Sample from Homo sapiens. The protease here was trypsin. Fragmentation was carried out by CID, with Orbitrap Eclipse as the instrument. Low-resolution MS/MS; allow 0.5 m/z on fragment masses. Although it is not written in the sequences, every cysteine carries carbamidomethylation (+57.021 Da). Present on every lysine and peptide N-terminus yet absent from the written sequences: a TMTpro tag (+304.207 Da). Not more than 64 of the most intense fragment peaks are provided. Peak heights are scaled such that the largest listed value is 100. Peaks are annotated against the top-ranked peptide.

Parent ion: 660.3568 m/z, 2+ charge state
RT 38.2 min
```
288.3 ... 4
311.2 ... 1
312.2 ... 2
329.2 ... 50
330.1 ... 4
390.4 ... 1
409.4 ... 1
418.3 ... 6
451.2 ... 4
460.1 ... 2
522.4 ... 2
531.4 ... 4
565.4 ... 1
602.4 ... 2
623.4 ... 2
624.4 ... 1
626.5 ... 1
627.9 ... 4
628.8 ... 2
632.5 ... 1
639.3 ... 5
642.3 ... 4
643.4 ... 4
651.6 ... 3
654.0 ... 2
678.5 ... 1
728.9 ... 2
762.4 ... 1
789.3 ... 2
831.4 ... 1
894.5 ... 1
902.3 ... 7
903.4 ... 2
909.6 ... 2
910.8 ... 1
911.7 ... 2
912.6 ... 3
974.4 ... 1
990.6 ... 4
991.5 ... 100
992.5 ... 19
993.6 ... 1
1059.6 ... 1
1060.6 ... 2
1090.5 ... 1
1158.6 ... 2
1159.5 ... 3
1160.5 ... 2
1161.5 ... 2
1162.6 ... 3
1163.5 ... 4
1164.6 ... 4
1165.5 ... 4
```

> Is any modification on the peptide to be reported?
No, none to report.

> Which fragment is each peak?
* 329.2 = y3 +PGR
* 902.3 = y8
* 418.3 = b1 +I
* 531.4 = b2 +L
* 602.4 = b3 +A
* 991.5 = b6 +CND
* 312.2 = y3-NH3
* 903.4 = y8 isotope
* 992.5 = b6 isotope

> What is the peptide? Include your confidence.
ILACNDPGR
P(correct): 99%
Lower-ranked matches: -

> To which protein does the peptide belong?
TBC1 domain family member 24 (TBC1D24, Q9ULP9), residues 158 to 166.

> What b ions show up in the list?
b1, b2, b3 and b6.